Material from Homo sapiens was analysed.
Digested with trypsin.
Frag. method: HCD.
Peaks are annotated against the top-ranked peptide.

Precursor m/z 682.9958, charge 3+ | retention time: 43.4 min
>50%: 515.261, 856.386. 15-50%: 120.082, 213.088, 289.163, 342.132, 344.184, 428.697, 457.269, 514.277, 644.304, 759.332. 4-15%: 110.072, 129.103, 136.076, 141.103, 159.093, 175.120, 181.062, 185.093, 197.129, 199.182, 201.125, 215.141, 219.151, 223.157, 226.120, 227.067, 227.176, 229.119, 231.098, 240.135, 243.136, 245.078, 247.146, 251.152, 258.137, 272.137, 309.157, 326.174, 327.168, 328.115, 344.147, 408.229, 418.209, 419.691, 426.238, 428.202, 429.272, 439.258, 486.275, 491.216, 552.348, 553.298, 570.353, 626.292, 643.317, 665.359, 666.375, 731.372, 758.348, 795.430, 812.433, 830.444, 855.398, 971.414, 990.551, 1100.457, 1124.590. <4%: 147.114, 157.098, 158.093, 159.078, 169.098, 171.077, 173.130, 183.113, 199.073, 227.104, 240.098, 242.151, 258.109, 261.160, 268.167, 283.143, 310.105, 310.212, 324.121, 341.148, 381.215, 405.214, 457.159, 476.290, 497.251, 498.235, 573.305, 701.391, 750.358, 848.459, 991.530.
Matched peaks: F immonium (120.082); a2 (129.103); b2 (157.098); y1-NH3 (158.093); internal GT (159.078); internal SL-CO (173.130); y1 (175.120); internal SL-H2O (183.113); internal DP-CO (185.093); internal SL (201.125); internal DP (213.088); internal FV-CO (219.151); internal ED-H2O (227.067); internal EP (227.104); internal VE (229.119); b3-H2O (240.135); internal ED (245.078); internal FV (247.146); y4 2+ (258.137); internal LF (261.160); y2-NH3 (272.137); y2 (289.163); internal EDP-H2O (324.121); b4-H2O (327.168); internal DPD (328.115); internal PQ[Deamidated]N (341.148); internal EDP (342.132); internal VED (344.147); internal GSLF (405.214); y3 (418.209); y7-H2O 2+ (419.691); b5-H2O (426.238); y7 2+ (428.697); internal EDPD (457.159); internal FVED (491.216); y4-H2O (497.251); y4-NH3 (498.235); y4 (515.261); y5-H2O (626.292); y5 (644.304); b8 (701.391); y6 (759.332); b9-H2O (830.444); b9 (848.459); y7 (856.386); y8 (971.414); y9 (1100.457)
Ranking:
- VGTSVGSLFVEDPDEPQ[Deamidated]NR [95%]
PTMs: deamidation on Q17; Calculated mass: 2045.9542 Da; Mass error: +5.6 ppm; Matched intensity: 65%; Measured neutral mass: 2045.966 Da; Order taken from the database: V1-G2, T3-L8